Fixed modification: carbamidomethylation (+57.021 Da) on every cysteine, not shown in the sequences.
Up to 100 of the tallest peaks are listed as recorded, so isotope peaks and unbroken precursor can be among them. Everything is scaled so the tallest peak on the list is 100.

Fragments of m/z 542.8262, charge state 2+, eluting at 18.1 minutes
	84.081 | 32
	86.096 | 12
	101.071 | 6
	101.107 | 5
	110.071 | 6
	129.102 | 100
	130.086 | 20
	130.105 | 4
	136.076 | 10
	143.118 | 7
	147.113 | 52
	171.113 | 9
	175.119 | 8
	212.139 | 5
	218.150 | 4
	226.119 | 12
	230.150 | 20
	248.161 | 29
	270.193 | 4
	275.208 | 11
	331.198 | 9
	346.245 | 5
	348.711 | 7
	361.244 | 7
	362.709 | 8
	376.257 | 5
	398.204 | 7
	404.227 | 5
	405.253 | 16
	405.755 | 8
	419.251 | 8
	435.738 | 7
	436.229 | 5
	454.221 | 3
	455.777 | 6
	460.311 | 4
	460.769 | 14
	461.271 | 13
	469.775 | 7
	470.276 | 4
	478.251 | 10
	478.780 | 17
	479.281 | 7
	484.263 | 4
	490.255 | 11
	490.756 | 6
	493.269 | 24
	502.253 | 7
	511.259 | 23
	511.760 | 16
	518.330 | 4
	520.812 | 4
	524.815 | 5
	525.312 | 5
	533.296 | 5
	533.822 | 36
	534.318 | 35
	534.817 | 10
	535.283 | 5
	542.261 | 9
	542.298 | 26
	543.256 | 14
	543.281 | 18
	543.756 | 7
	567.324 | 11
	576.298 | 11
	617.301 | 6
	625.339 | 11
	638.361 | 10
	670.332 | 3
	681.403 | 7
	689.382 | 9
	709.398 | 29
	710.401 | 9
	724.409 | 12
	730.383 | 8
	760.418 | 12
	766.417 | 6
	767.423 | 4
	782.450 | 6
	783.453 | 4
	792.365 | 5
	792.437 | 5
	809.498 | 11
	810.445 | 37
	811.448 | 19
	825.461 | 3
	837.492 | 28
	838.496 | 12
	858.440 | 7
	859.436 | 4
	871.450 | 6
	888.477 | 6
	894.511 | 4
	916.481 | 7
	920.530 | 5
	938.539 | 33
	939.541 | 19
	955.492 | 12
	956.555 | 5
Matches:
1. RLPAEAATKK [99%]
Calculated monoisotopic mass: 1083.6400 Da
Error: -2.0 ppm
Backbone bonds with an ion: 6 of 9
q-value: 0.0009
Precursor neutral mass: 1083.638 Da
Interpreted peaks:
* 84.081 = imm. K-NH3
* 86.096 = imm. L/I
* 101.107 = imm. K
* 129.102 = y1-H2O
* 130.086 = y1-NH3
* 130.105 = y1-H2O+i
* 147.113 = y1
* 270.193 = b2
* 275.208 = y2
* 376.257 = y3
* 455.777 = y9-H2O²⁺
* 460.769 = b9-H2O²⁺
* 461.271 = b9-H2O²⁺+i
* 469.775 = b9²⁺
* 470.276 = b9²⁺+i
* 518.330 = y5
* 533.822 = prec-H2O²⁺
* 567.324 = b5
* 638.361 = b6
* 681.403 = a7
* 709.398 = b7
* 710.401 = b7+i
* 782.450 = a8
* 783.453 = a8+i
* 792.437 = b8-H2O
* 810.445 = b8
* 811.448 = b8+i
* 920.530 = b9-H2O
* 938.539 = b9
* 939.541 = b9+i
Likely also present: NRKPEVITK/2 at m/z 542.83, with y2 248.161, y3 361.244, y4 460.311, b5 625.339, b6 724.409, b7 837.492

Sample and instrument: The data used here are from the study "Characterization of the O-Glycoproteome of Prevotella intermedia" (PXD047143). The sample was taken from Prevotella intermedia ATCC 25611 = DSM 20706. Sample conditions: strain: ATCC 25611. Proteins were proteolysed with trypsin. MS/MS acquired on Orbitrap Fusion Lumos.